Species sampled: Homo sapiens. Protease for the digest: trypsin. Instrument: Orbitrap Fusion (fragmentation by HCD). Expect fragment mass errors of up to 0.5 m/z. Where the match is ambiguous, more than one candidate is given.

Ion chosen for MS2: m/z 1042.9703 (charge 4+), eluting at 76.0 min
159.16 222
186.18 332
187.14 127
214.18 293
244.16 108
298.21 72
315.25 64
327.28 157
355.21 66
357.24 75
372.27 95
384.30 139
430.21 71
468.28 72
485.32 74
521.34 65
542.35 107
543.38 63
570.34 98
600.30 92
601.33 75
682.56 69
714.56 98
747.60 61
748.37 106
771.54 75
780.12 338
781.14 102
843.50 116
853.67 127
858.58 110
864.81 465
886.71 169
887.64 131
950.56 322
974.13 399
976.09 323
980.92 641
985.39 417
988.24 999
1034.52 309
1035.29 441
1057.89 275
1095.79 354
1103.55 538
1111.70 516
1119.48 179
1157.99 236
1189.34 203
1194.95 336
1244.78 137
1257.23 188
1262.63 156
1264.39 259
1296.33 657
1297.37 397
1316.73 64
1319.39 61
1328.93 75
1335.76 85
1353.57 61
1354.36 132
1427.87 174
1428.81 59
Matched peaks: 521.34 = y5, 468.28 = y9^2, 1035.29 = y19^2, 1103.55 = y20^2 +H, 864.81 = y24^3, 1354.36 = y25^2 +D, 1057.89 = y29^3, 1095.79 = y30^3 +N, 1157.99 = y32^3 +DA, 1262.63 = y34^3 +WQ, 1319.39 = y36^3 +LG, 214.18 = b2 +NV, 327.28 = b3 +L, 384.30 = b4 +G, 570.34 = b5 +W, 186.18 = a2, 542.35 = a5, 1427.87 = y26^2 or b26^2, 159.16 = immonium W
Sequence: NVLGWQDANSTEFDPTTSHPVVVDM[Oxidation]PEHNPGQ[Deamidated]MGGTMR 10% or NVLGWQDANSTEFDPTTSHPVVVDMPEHNPGQMGGTM[Oxidation]R[Deamidated] 5% or NVLGWQDANSTEFDPTTSHPVVVDMPEHNPGQM[Oxidation]GGTMR[Deamidated] 5% or NVLGWQDANSTEFDPTTSHPVVVDM[Oxidation]PEHNPGQMGGTMR selected as M+1 5% or none of these 75%